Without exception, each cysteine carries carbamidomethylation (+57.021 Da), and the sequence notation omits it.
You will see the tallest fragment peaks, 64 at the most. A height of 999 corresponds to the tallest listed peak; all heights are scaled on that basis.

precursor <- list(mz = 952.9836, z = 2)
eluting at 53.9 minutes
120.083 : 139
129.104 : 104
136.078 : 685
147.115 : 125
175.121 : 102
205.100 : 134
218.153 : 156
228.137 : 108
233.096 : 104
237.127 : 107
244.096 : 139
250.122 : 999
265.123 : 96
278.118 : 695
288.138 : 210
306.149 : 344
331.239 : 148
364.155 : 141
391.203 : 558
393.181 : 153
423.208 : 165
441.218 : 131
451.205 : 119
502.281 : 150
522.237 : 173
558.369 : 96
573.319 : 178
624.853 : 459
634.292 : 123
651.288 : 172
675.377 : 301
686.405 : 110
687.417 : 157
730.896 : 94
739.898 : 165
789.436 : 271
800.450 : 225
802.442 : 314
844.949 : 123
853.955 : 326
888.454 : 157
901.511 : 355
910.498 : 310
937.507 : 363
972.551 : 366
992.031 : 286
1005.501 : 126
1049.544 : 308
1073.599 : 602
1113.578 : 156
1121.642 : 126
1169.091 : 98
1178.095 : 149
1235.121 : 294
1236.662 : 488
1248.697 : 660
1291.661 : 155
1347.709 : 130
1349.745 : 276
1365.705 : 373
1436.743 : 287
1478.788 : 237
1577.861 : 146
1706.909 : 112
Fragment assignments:
147.115: y_1+
218.153: y_2+
331.239: y_3+
558.369: y_5+
687.417: y_6+
802.442: y_7+
901.511: y_8+
972.551: y_9+
1073.599: y_10+
1236.662: y_11+
1365.705: y_12+
1436.743: y_13+
205.100: b_2+
306.149: b_3+
129.104: y_1-H2O+
1347.709: y_12-H2O+
288.138: b_3-H2O+
451.205: b_4-H2O+
522.237: b_5-H2O+
651.288: b_6-H2O+
364.155: int YAE
393.181: int GTYA
120.083: imm. F
136.078: imm. Y
Ranking:
1. FGTYAEYTAVDENLLAK (prob. 99%)
Formula: C87H129N19O29; Calculated mass: 1903.9204 Da; Mass error: +16.9 ppm; Backbone bonds with an ion: 14 of 16; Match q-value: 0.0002; Protein's organism: Carnobacterium maltaromaticum; Observed mass: 1903.953 Da; Stretches of unproven order: F1-G2, N13-L14

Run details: The protease here was trypsin. For these measurements the instrument was Q Exactive HF-X and fragmentation was done by HCD.